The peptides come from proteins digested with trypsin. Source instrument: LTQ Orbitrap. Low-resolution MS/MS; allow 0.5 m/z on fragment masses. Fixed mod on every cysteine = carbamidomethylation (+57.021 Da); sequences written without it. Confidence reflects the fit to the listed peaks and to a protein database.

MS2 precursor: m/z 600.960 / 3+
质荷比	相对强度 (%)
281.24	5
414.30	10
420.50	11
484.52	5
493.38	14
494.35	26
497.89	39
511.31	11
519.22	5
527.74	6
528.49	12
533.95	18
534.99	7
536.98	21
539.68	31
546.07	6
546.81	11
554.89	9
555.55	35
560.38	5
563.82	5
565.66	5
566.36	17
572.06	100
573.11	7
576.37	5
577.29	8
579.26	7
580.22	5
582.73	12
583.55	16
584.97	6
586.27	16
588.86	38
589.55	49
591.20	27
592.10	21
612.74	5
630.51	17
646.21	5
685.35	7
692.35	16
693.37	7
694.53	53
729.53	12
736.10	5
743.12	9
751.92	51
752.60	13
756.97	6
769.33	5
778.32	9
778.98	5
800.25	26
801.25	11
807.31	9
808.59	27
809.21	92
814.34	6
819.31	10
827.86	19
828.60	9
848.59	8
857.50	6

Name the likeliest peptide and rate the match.
SPNDYDDHQVLHQVK[+6.0201] (firm, 99%)

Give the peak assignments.
630.51 is y5, 729.53 is y6, 497.89 is y8 2+, 555.55 is y9 2+, 612.74 is y10 2+, 694.53 is y11 2+, 751.92 is y12 2+, 809.21 is y13 2+, 539.68 is y13 3+, 572.06 is y14 3+, 414.30 is b4, 577.29 is b5, 692.35 is b6, 807.31 is b7, 536.98 is b9 2+, 586.27 is b10 2+, 693.37 is b6 M+1